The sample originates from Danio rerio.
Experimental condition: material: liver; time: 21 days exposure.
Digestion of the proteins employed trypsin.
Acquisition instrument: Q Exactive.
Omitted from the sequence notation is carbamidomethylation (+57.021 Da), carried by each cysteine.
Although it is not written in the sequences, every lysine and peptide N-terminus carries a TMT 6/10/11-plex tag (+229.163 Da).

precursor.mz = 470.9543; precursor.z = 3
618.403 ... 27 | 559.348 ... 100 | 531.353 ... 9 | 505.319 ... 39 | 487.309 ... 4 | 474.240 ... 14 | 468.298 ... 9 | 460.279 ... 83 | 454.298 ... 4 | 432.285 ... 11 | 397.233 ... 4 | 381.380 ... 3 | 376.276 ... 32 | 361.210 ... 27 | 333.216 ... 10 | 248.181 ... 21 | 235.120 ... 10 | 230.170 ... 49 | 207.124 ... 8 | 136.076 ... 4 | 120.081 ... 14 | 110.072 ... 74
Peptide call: MVVPHIEK [0.99]
Modifications: only the fixed ones
Calculated monoisotopic mass: 1409.8470 Da
Error: -4.2 ppm
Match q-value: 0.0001
Protein: Dehydrogenase/reductase (SDR family) member 4 (dhrs4, F1Q8N0)
Organism: Danio rerio
Precursor neutral mass: 1409.841 Da
Order not fixed by the main ion series: P4-H5
Marked peaks: H immonium at 110.072, PH-CO internal at 207.124, cleaved tag at 230.170, PH internal at 235.120, a(1) at 333.216, b(1) at 361.210, y(1) at 376.276, b(5)^2 at 397.233, a(2) at 432.285, b(2) at 460.279, y(2)-H2O at 487.309, y(2) at 505.319, a(3) at 531.353, b(3) at 559.348, y(3) at 618.403